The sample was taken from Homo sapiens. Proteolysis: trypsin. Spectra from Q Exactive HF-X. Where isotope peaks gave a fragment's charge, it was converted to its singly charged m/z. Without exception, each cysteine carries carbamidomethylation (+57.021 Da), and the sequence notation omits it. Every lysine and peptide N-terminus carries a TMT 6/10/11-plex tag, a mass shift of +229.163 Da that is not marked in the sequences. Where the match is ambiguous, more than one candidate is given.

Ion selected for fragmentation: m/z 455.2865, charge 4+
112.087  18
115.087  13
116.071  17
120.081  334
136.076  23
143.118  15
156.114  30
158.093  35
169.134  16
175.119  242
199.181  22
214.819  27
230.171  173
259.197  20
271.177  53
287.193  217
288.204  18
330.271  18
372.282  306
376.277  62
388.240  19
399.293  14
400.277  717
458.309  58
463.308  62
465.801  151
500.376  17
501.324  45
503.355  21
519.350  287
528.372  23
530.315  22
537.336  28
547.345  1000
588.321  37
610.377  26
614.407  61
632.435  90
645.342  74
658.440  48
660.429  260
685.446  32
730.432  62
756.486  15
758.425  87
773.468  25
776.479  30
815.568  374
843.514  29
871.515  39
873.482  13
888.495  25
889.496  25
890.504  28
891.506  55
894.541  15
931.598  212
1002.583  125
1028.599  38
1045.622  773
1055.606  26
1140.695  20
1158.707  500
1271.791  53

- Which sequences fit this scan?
  GLFIIDDKGILR
Est. probability: 0.99

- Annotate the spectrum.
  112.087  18 [imm. R-17]
115.087  13 [?]
116.071  17 [?]
120.081  334 [imm. F]
136.076  23 [?]
143.118  15 [?]
156.114  30 [?]
158.093  35 [y1-17]
169.134  16 [?]
175.119  242 [y1]
199.181  22 [?]
214.819  27 [?]
230.171  173 [tag ion]
259.197  20 [a1]
271.177  53 [y2-17]
287.193  217 [b1]
288.204  18 [y2]
330.271  18 [?]
372.282  306 [a2]
376.277  62 [?]
388.240  19 [?]
399.293  14 [?]
400.277  717 [b2]
458.309  58 [y4]
463.308  62 [?]
465.801  151 [y6^2]
500.376  17 [?]
501.324  45 [?]
503.355  21 [?]
519.350  287 [a3]
528.372  23 [internal KGI]
530.315  22 [internal DKG]
537.336  28 [?]
547.345  1000 [b3]
588.321  37 [internal DDK]
610.377  26 [?]
614.407  61 [?]
632.435  90 [a4]
645.342  74 [internal DDKG]
658.440  48 [?]
660.429  260 [b4]
685.446  32 [?]
730.432  62 [?]
756.486  15 [?]
758.425  87 [?]
773.468  25 [?]
776.479  30 [?]
815.568  374 [y5]
843.514  29 [?]
871.515  39 [?]
873.482  13 [?]
888.495  25 [?]
889.496  25 [?]
890.504  28 [?]
891.506  55 [?]
894.541  15 [?]
931.598  212 [?]
1002.583  125 [?]
1028.599  38 [y7-17]
1045.622  773 [y7]
1055.606  26 [?]
1140.695  20 [y8-18]
1158.707  500 [y8]
1271.791  53 [y9]

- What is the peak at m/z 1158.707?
  m/z 1158.707 is identified as y8, representing the last 8 residues (IDDKGILR), charge 1+.

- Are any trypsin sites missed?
  Yes: after K8 (1 in all).

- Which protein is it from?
  Peroxiredoxin-1 (PRDX1, Q06830), residues 129 to 140 (shared; other genes: 1).